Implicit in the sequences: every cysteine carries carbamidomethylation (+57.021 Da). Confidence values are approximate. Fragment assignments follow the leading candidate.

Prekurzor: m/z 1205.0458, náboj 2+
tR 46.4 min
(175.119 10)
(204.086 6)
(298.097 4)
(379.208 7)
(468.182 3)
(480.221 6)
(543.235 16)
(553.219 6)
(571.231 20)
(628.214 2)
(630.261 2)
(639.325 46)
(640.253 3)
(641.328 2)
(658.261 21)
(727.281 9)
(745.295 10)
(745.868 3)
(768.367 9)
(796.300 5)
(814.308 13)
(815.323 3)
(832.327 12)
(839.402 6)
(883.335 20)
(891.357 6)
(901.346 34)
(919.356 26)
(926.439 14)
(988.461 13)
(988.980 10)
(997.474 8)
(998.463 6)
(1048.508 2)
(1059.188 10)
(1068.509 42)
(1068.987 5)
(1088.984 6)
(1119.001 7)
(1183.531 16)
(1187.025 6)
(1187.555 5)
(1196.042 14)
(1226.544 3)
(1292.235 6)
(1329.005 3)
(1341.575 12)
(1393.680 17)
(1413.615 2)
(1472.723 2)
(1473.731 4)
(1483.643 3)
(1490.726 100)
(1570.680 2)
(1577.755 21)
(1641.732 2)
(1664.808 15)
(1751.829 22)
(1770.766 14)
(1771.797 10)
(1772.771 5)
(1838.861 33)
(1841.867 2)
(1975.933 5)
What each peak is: {"y1+": 175.119, "int. CH": 298.097, "y3+": 379.208, "a5+": 543.235, "b5-H2O+": 553.219, "b5+": 571.231, "y5+": 639.325, "b6-H2O+": 640.253, "b6+": 658.261, "b7-H2O+": 727.281, "b7+": 745.295, "y14++": 745.868, "y6+": 768.367, "b8-H2O+": 814.308, "b8+": 832.327, "y7+": 839.402, "a9+": 891.357, "b9-H2O+": 901.346, "b9+": 919.356, "y8+": 926.439, "y19++": 988.461, "y9+": 997.474, "y10+": 1068.509, "y21++": 1119.001, "y11+": 1183.531, "precursor-H2O++": 1196.042, "b12+": 1226.544, "b13+": 1341.575, "y13+": 1393.680, "y14-H2O+": 1472.723, "b15+": 1483.643, "y14+": 1490.726, "b16+": 1570.680, "y15+": 1577.755, "b17+": 1641.732, "y16+": 1664.808, "y17+": 1751.829, "b18+": 1770.766, "y18+": 1838.861, "y19+": 1975.933}
Best hit: TATCHSSSSPPIDAASAEPYGFR
Estimated confidence: 0.99
Chemical formula: C102H153N29O37S; Precursor mass error: +2.8 ppm; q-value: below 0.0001; Protein's organism: Homo sapiens; Residues whose order the peaks leave open: T1-A2, T3-C4, P11-I12, P19-Y20, G21-F22

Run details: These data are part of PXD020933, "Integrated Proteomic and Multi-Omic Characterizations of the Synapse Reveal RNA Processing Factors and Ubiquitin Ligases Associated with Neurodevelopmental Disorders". The study covers Homo sapiens and Mus musculus. Sample details: strain: hiPSC-derived induced neurons; material: induced neurons; time: 3 weeks; extract: postsynaptic density fraction. Protein cleavage by trypsin. The spectra come from Q Exactive, and fragmentation was by HCD.